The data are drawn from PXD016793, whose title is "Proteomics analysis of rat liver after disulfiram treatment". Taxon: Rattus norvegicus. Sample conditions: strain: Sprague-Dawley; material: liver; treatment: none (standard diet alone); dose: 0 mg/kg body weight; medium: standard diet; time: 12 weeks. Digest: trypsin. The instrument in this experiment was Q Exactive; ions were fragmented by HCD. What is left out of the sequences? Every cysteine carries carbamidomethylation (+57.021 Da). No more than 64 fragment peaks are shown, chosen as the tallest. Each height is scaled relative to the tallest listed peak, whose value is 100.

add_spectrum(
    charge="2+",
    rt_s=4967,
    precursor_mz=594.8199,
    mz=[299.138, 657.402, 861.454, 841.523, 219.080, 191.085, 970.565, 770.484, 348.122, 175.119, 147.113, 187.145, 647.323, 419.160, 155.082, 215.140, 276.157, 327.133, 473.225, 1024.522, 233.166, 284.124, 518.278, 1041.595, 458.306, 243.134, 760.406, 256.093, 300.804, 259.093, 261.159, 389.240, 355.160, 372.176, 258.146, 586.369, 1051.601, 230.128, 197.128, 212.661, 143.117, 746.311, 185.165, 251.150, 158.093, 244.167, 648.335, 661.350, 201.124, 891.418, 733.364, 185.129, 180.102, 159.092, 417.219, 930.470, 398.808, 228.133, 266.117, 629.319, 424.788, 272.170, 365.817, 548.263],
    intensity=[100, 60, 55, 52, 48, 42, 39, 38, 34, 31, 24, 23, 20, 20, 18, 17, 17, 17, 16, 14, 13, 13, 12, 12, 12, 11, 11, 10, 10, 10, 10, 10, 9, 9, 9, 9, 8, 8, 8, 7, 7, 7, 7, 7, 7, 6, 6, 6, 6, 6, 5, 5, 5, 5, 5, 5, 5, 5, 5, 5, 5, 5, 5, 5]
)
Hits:
1. M[Oxidation]AEAIAQGLIR: 0.90
Modified residues: oxidation on M1 | Elemental formula: C50H89N15O16S | Precursor error: -6.7 ppm | Share of listed intensity explained: 43% | Protein: Pyrroline-5-carboxylate reductase 3 (Pycr3, Q5PQJ6) | Protein positions: 19-29
Annotated peaks: 175.119 (y_1 +R) | 458.306 (y_4 +GLI) | 586.369 (y_5 +Q) | 657.402 (y_6 +A) | 770.484 (y_7 +I) | 841.523 (y_8 +A) | 970.565 (y_9 +E) | 1041.595 (y_10 +A) | 219.080 (b_2 +M[Oxidation]A) | 348.122 (b_3 +E) | 419.160 (b_4 +A) | 158.093 (y_1-NH3) | 155.082 (b_2-CH4SO) | 284.124 (b_3-CH4SO) | 355.160 (b_4-CH4SO) | 191.085 (a_2)